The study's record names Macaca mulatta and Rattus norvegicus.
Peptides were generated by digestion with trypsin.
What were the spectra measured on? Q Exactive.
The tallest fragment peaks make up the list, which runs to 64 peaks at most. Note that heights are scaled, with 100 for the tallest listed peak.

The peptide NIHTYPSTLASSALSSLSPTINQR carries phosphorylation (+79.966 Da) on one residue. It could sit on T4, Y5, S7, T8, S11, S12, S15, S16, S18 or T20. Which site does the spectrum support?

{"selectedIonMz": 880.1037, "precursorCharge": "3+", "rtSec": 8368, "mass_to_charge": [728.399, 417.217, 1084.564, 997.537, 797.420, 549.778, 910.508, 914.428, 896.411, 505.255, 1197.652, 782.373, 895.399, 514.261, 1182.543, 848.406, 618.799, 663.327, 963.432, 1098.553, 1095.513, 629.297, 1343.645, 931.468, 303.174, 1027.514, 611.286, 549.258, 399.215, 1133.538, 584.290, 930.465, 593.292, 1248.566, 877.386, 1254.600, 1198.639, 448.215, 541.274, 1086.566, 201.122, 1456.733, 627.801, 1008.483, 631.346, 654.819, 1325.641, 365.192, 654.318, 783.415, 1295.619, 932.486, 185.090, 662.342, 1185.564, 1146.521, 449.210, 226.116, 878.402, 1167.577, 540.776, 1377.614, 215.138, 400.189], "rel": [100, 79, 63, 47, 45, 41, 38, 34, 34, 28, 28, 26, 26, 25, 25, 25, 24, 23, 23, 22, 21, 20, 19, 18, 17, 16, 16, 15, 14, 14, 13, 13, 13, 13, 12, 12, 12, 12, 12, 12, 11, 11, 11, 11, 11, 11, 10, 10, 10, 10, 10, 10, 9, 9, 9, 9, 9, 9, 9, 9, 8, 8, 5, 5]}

Site assignment: S18 (NIHTYPSTLASSALSSLS[Phospho]PTINQR). y7 at 895.399 and y8 at 1008.483: consistent with S18, not with S16. S18, not T20, is consistent with y5 at 631.346 and y6 at 728.399. There is a fit between y7 at 895.399, y8 at 1008.483 and y9 at 1095.513 and S18, and none between y7 at 895.399, y8 at 1008.483 and y9 at 1095.513 and S15.

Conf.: 99%
Marked peaks:
| m/z | ion |
|---|---|
| 185.09 | internal PS |
| 201.12 | internal LS |
| 215.14 | internal TL |
| 303.17 | y2 |
| 365.19 | b3 |
| 399.22 | y7-98(2+) |
| 400.19 | y3-17 |
| 417.22 | y3 |
| 449.21 | b4-17 |
| 505.26 | b9-18(2+) |
| 514.26 | b9(2+) |
| 540.78 | b10-18(2+) |
| 549.78 | b10(2+) |
| 584.29 | b11-18(2+) |
| 593.29 | b11(2+) |
| 611.29 | b5-18 |
| 627.80 | b12-18(2+) |
| 629.30 | b5 |
| 631.35 | y5 |
| 663.33 | b13-18(2+) |
| 728.40 | y6 |
| 797.42 | y7-98 |
| 877.39 | y7-18 |
| 895.40 | y7 |
| 896.41 | b8-18 |
| 910.51 | y8-98 |
| 914.43 | b8 |
| 997.54 | y9-98 |
| 1008.48 | y8 |
| 1027.51 | b9 |
| 1084.56 | y10-98 |
| 1095.51 | y9 |
| 1098.55 | b10 |
| 1167.58 | b11-18 |
| 1182.54 | y10 |
| 1185.56 | b11 |
| 1197.65 | y11-98 |
| 1254.60 | b12-18 |
| 1295.62 | y11 |
| 1325.64 | b13-18 |
| 1343.65 | b13 |
| 1456.73 | b14 |